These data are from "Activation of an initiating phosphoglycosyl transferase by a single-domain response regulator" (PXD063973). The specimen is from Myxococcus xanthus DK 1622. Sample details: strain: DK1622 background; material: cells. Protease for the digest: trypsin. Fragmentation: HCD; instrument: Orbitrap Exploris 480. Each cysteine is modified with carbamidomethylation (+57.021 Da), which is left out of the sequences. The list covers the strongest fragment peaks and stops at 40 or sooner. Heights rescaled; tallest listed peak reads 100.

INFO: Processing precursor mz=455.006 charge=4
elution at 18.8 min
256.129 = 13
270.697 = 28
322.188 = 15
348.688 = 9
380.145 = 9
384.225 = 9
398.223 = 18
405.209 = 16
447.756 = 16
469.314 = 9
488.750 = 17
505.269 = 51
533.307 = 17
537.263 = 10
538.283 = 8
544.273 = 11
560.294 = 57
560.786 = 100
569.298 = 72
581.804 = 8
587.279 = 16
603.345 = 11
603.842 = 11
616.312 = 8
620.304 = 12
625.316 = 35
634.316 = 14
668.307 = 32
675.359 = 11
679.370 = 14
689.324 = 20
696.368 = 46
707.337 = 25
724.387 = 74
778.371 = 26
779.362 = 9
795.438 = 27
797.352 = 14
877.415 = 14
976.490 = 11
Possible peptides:
#1 LKNLVSSVVDKETQEK | confident
Modifications: none
Calculated mass: 1815.9942 Da
Matched intensity: 19%
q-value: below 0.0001
From protein: PrkA protein (prkA, Q1D060)
Position in protein: 635-650
Order taken from the database: L1-L4, D10-K11, T13-K16
Matched peaks:
469.314,b4+
488.750,y8++
505.269,y4+
538.283,y9++
581.804,y10++
616.312,y11-H2O++
625.316,y11++
634.316,y5+
877.415,y7+
976.490,y8+
Further peaks fit a co-eluting peptide: DLQDVVYKTER, charge 3, m/z 455.91; its peaks: y3+ 405.209, y4+ 533.307, y5+ 696.368, y6+ 795.438